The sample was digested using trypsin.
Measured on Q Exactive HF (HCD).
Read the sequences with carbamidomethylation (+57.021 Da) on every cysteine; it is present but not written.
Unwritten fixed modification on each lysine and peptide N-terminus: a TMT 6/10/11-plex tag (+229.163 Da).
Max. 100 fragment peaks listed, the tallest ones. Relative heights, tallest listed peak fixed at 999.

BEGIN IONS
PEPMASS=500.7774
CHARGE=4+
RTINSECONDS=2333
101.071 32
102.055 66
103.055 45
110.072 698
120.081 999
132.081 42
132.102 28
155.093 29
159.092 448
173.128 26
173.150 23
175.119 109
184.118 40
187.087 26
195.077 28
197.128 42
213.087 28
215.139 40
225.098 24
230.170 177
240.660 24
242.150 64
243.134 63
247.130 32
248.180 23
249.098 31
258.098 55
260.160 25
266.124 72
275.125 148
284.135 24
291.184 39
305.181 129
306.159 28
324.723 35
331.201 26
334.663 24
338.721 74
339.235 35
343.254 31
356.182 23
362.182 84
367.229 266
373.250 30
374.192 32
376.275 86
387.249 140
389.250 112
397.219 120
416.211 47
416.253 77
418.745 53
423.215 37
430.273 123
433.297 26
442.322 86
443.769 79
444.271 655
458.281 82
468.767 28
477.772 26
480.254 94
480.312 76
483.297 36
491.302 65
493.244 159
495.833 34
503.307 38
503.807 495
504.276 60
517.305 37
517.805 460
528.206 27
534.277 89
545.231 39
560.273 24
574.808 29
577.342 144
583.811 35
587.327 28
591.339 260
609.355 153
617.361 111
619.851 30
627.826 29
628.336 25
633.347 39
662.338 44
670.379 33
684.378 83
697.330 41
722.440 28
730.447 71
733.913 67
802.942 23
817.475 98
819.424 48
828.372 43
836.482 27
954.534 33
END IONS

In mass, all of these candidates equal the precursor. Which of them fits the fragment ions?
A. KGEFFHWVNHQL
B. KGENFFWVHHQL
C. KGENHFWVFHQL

(B)
b and y ions matched to peaks: 4 for A, 12 for B and 5 for C.

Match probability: 99%
Assigned peaks:
F immonium 120.081
H immonium 110.072
b4 2+ 444.271
b5 2+ 517.805
W immonium 159.092
b6 2+ 591.339
cleaved tag 230.170
internal HH 275.125
b3 2+ 387.249
y3 397.219
y4 534.277
b7 2+ 684.378
internal HQ 266.124
b8 2+ 733.913
E immonium 102.055
y2-H2O 242.150
y2-NH3 243.134
y6 819.424
y5 633.347
internal WVH 423.215
internal VHH 374.192
internal HH-CO 247.130
Q immonium 101.071
y1 132.102
y2 260.160
internal WVHH 560.273